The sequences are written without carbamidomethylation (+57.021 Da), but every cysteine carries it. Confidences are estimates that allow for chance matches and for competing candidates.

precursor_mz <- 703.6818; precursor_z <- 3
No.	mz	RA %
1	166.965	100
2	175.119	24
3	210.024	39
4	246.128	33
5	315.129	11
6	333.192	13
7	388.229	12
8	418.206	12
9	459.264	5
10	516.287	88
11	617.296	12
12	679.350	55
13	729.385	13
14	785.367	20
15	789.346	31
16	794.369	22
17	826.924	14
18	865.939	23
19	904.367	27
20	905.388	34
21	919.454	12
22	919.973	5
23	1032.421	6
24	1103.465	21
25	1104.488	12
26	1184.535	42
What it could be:
* AAENALNLKGADFDYGAAAAR | good
PTMs: none; Explained intensity: 42%; Cleavages seen: 9 of 20; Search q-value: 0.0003; Protein match: ATP synthase epsilon chain (atpC, Q88BX5); Location: 101-121
Marked peaks: 175.119 -> y1, 315.129 -> internal AEN, 388.229 -> y4, 459.264 -> y5, 516.287 -> y6, 679.350 -> y7, 794.369 -> y8, 826.924 -> y16^2, 919.454 -> y18^2, 1184.535 -> y12
Probable co-eluting peptide: QSDLDAFGAVAQDGDQAGADR, 3+, precursor 702.98. Ions: 418.206 -> y4, 617.296 -> y6, 789.346 -> y8, 904.367 -> y9, 1103.465 -> y11

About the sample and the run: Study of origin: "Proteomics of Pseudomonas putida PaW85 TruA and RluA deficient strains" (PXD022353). The sample is from Pseudomonas putida KT2440. Sample details: strain: PaW85 (KT2440 isogenic); material: whole cells; genotype: truA deletion; medium: M9 glucose + casamino acids; time: mid-log phase. The digest was prepared with trypsin. Data acquired on LTQ Orbitrap XL.